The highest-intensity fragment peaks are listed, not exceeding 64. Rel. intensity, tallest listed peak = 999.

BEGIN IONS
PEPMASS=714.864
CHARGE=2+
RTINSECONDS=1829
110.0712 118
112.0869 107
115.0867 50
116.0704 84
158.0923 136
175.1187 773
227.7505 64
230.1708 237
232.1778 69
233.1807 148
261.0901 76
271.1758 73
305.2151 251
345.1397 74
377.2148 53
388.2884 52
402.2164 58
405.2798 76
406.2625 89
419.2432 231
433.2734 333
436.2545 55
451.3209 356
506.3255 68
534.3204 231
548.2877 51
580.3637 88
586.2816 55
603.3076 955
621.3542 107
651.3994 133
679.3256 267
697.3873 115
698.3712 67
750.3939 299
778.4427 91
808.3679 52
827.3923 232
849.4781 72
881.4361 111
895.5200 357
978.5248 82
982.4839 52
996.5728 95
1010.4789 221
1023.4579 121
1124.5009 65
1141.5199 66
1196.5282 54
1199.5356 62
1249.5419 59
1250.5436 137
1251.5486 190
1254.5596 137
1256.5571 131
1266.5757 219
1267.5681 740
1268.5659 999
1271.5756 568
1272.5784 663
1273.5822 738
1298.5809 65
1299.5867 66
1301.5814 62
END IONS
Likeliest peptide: (tmtpro)-TSQEMEMLR
Chance of being right: 99%
Chemical formula: C52[13C]7H102N14[15N]2O20S2; Calculated mass: 1427.7073 Da; Explained intensity: 26%; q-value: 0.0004; Protein: Kinesin-like protein KIF15 (KIF15, Q9NS87); Position in protein: 1322-1330; Protein's organism: Homo sapiens; Measured neutral mass: 1427.713 Da; Residues whose order the peaks leave open: S2-Q3
Annotation:
112.0869  Imm-R-NH3
158.0923  y(1)-NH3
175.1187  y(1)
271.1758  y(2)-NH3
305.2151  tag ion
345.1397  internal SQE
402.2164  y(3)-NH3
406.2625  b(1)
419.2432  y(3)
548.2877  y(4)
621.3542  b(3)
679.3256  y(5)
750.3939  b(4)
808.3679  y(6)
881.4361  b(5)
982.4839  a(6)
1010.4789  b(6)
1023.4579  y(8)
1124.5009  b(7)-NH3
1141.5199  b(7)

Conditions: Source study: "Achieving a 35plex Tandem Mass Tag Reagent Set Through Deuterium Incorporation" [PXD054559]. Sample origin: Homo sapiens. The sample: material: cells. The proteins were cleaved with trypsin. The fragments were produced by HCD.